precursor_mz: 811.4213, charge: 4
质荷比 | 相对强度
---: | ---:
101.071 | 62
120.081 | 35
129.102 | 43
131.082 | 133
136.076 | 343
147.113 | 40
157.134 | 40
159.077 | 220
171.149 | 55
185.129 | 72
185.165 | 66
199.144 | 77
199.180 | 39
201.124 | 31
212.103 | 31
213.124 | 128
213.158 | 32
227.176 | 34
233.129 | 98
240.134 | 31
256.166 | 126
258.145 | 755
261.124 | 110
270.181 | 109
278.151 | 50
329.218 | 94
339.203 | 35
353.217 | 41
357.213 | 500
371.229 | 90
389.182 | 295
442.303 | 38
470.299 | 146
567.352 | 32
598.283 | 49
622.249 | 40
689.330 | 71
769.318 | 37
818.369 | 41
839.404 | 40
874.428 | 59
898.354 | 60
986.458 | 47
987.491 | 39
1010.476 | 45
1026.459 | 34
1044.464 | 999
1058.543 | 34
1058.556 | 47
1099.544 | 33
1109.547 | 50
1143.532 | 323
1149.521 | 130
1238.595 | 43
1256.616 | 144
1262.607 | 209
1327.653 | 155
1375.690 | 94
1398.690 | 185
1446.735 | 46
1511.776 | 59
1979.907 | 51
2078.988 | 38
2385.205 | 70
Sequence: SAVVIPYQPNGTVEYLIAAIVPEEHEFEK 0.99
Mods: none; Monoisotopic mass: 3241.6547 Da; Protein: D-alanine--D-alanyl carrier protein ligase (dltA, P39581); Position in protein: 425-453; Taxon: Bacillus subtilis
Annotation: {"y1 +K": 147.113, "y5": 689.330, "y6 +E": 818.369, "y8 +PE": 1044.464, "y9 +V": 1143.532, "y10 +I": 1256.616, "y11 +A": 1327.653, "y12 +A": 1398.690, "y13 +I": 1511.776, "y21": 2385.205, "b2 +SA": 159.077, "b3 +V": 258.145, "b4 +V": 357.213, "b5 +I": 470.299, "b6 +P": 567.352, "y1-18": 129.102, "y8-18": 1026.459, "y10-18": 1238.595, "b3-18": 240.134, "b4-18": 339.203, "a2": 131.082, "a4": 329.218, "a5": 442.303, "int(IA-28)": 157.134, "int(VV-28)": 171.149, "int(IA)": 185.129, "int(VI-28)": 185.165, "int(VV)": 199.144, "int(LI-28)": 199.180, "int(TV)": 201.124, "int(PN)": 212.103, "int(VI)": 213.158, "int(LI)": 227.176, "int(PY-28)": 233.129, "int(IAA)": 256.166, "int(PY)": 261.124, "int(AVV)": 270.181, "int(PYQ)": 389.182, "int(PNGTVE)": 598.283, "int(PEEHE)": 622.249, "int(PEEHEF)": 769.318, "immonium Q": 101.071, "immonium F": 120.081, "immonium Y": 136.076}

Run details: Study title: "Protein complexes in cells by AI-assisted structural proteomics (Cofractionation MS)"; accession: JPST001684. Sample origin: Bacillus subtilis subsp. subtilis str. 168. Sample details: strain: 168. The digesting enzyme was trypsin. Instrument of acquisition: Q Exactive.